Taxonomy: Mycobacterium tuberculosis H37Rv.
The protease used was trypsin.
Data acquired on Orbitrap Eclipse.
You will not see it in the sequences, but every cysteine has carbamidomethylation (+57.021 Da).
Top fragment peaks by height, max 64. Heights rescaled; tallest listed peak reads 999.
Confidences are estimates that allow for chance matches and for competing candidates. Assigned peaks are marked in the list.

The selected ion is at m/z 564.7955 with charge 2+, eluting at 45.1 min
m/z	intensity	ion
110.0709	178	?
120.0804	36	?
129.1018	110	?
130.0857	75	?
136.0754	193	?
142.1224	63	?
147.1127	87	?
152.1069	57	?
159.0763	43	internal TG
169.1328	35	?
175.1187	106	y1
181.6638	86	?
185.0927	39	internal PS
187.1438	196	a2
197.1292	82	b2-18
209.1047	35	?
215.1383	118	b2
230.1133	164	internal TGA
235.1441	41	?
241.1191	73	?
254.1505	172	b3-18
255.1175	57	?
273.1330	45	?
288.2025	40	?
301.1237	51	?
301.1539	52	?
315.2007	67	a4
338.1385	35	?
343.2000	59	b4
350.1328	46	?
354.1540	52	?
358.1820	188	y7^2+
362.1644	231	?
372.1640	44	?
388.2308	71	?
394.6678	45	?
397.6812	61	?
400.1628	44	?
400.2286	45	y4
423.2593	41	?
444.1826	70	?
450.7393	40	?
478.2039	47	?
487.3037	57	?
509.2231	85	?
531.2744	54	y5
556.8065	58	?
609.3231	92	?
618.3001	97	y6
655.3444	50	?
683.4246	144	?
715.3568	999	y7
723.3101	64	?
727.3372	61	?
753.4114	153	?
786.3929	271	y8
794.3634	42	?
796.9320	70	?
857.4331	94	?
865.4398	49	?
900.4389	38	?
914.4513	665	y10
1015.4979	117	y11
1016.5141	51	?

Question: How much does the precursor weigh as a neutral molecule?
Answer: 1127.576 Da, found by subtracting 1.00728 from the m/z and multiplying the difference by 2.

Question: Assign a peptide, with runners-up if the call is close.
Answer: LTGAAPSMAGPR
Probability correct: 99%

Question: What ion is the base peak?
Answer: For m/z 715.3568, the assignment is y7: the last 7 residues (PSMAGPR), charge 1+.

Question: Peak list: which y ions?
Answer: y1, y4, y5, y6, y7, y8, y10 and y11.

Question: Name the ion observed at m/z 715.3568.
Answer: The peak at m/z 715.3568 belongs to y7, i.e. the last 7 residues (PSMAGPR), charge 1+.

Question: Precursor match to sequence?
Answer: Theoretical m/z 564.7951; mass error +0.6 ppm.